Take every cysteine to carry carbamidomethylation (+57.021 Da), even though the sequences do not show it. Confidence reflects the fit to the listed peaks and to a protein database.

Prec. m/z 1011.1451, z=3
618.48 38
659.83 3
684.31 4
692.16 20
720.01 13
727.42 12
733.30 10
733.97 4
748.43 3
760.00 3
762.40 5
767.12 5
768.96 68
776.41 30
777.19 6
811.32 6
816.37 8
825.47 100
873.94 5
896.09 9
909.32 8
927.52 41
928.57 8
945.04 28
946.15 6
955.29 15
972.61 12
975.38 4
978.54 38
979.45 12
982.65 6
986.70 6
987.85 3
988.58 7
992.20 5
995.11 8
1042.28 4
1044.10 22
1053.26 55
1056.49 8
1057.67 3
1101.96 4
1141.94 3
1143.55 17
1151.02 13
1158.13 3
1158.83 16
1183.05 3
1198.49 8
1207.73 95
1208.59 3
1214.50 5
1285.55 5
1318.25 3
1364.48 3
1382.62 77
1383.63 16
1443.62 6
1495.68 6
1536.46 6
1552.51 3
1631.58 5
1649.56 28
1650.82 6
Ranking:
  RRGS[Phospho]GS[Phospho]VDETLFALPAASEPVIPSSAEK (50%)
  RRGS[Phospho]GSVDET[Phospho]LFALPAASEPVIPSSAEK (25%)
  RRGSGS[Phospho]VDET[Phospho]LFALPAASEPVIPSSAEK (20%)
The fragments leave the site open.
Organism: Mus musculus
Observed mass: 3030.413 Da
Peak assignments (first sequence): {"b14++": 825.47, "b22++": 1207.73, "y14": 1382.62, "b13++": 768.96, "b19++": 1053.26, "y9": 927.52, "precursor-H3PO4+++": 978.54, "y6": 618.48, "b14-H3PO4++": 776.41, "b14": 1649.56, "b17++": 945.04, "b19-H2O++": 1044.10, "y14++": 692.16, "y11": 1143.55, "y14 M+1": 1383.63, "b22-H3PO4++": 1158.83, "b21++": 1151.02, "b13-H3PO4++": 720.01, "b12++ or a6": 733.30, "b17-H3PO4++ or b25+++": 896.09, "y9 M+1": 928.57, "b16++": 909.32, "y10": 1056.49, "b18++": 988.58, "b13": 1536.46, "y15": 1495.68, "b15++": 873.94, "y12": 1214.50, "y13": 1285.55, "b7-H3PO4": 762.40, "b12-H3PO4++": 684.31, "b8": 975.38, "b11++": 659.83, "y10 M+1": 1057.67, "y15++": 748.43}

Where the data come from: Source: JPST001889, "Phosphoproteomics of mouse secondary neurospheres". Sampled organism(s): Mus musculus. Experimental condition: material: secondary neurospheres (neural stem cells). Peptides were generated by digestion with trypsin. Acquisition instrument: LTQ Orbitrap. Fragment m/z values are accurate only to about 0.5.